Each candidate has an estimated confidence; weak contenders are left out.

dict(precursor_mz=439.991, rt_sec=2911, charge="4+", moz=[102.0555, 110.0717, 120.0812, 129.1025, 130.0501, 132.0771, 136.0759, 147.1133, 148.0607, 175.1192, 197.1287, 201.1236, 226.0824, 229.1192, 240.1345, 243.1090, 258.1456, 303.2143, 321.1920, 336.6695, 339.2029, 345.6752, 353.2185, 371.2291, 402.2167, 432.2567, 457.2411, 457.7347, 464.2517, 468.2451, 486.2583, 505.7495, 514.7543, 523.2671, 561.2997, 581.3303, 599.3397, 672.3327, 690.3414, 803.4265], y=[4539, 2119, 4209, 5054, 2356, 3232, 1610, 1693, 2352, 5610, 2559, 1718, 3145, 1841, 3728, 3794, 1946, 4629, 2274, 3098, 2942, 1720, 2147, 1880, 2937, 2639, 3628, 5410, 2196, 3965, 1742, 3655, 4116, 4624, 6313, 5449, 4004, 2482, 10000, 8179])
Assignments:
y1	175.1192
y2	303.2143
y3	432.2567
y4	561.2997
y5	690.3414
y5^2+	345.6752
y6	803.4265
y6^2+	402.2167
y8^2+	523.2671
b2	258.1456
b4	486.2583
b5	599.3397
y5-18	672.3327
y5-18^2+	336.6695
y7-18^2+	457.2411
y7-17^2+	457.7347
y8-17^2+	514.7543
b2-18	240.1345
b3-18	339.2029
b4-18	468.2451
b5-18	581.3303
a1	102.0555
internal VE-28	201.1236
internal VE	229.1192
internal NQ	243.1090
Plausible peptides: {"EKVELLNQLEEEKR": "99%"}
Modifications: none | Cleavages seen: 10 of 13 | From protein: CAP-Gly domain-containing linker protein 1 (CLIP1, P30622) | Taxon: Homo sapiens | Measured neutral mass: 1755.935 Da | Order taken from the database: E1-K2, V3-E4, N7-Q8

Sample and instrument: organism=Homo sapiens. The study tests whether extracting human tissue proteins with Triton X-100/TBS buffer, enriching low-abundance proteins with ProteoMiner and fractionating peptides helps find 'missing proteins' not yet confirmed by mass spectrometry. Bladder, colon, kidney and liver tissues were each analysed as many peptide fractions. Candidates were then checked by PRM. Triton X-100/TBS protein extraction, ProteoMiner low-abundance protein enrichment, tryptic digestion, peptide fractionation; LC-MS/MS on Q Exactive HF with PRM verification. Recorded for this sample: material: kidney tissue; method: LC-MS/MS, Q Exactive HF. Proteolytic enzyme: trypsin. Acquired with HCD fragmentation.